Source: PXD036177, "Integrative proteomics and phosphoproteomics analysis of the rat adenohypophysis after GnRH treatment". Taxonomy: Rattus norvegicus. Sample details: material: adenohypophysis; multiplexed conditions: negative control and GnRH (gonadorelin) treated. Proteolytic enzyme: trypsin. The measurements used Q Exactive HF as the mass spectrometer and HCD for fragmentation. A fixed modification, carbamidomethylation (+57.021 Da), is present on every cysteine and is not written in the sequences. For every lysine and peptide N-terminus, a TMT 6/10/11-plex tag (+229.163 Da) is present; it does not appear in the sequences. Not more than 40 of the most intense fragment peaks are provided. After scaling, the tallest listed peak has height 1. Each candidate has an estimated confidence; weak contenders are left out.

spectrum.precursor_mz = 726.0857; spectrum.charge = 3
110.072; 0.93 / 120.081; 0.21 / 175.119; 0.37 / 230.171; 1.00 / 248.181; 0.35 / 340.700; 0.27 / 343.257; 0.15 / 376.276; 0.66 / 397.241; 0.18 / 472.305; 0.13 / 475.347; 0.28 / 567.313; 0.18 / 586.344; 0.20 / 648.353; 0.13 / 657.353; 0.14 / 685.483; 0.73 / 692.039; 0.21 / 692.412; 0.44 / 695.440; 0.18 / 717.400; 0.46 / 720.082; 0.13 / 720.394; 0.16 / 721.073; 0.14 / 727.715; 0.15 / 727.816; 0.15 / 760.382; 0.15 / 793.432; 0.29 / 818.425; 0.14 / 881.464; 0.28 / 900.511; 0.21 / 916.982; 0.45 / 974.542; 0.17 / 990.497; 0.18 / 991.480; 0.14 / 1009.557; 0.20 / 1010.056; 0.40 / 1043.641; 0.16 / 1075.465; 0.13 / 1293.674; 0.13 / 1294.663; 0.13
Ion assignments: 120.081 immonium F, 230.171 whole tag, 376.276 y1+, 475.347 y2+, 567.313 b8++, 692.412 y11++, 720.082 parent-H2O+++, 793.432 b5+, 900.511 y15++, 1043.641 y8+
Top hit: FSVTEPSRPGESVVVK - 0.90
PTMs: only the fixed ones
Molecular formula: C92[13C]8H164N22[15N]2O29
Calculated monoisotopic mass: 2175.2305 Da
Explained intensity: 32%
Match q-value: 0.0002
Precursor neutral mass: 2175.235 Da
Residues the ladder does not order: S2-E5, P6-R8, P9-V14